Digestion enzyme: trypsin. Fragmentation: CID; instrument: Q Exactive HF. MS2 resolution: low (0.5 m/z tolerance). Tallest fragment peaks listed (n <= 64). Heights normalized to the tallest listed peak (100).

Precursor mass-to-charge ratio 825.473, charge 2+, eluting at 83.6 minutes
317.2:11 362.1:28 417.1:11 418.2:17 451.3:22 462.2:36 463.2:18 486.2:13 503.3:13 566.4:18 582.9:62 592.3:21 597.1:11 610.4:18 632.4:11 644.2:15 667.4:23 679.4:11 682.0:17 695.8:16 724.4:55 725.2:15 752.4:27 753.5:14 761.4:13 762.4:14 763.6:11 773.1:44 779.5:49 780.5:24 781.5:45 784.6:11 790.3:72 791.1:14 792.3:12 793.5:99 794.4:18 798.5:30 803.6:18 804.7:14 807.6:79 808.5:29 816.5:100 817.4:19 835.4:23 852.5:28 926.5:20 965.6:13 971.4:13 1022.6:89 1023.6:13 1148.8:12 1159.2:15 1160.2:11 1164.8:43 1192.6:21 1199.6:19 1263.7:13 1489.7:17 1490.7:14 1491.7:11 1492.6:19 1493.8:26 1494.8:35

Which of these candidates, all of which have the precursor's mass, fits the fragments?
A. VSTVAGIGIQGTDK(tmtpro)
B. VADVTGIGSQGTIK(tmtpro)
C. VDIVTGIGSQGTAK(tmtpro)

Answer: A, VSTVAGIGIQGTDK(tmtpro). In terms of matched b and y ions, the counts are 15 for A, 5 for B and 3 for C.

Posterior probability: 99%
Assignments: 451.3 is y1, 566.4 is y2, 667.4 is y3, 724.4 is y4, 852.5 is y5, 965.6 is y6, 1022.6 is y7, 1192.6 is y9, 597.1 is y9++, 1263.7 is y10, 632.4 is y10++, 682.0 is y11++, 798.5 is b9, 926.5 is b10, 1199.6 is b13, 835.4 is y5-NH3, 610.4 is b7-H2O, 816.5 is prec-H2O++, 725.2 is y4 isotope, 1023.6 is y7 isotope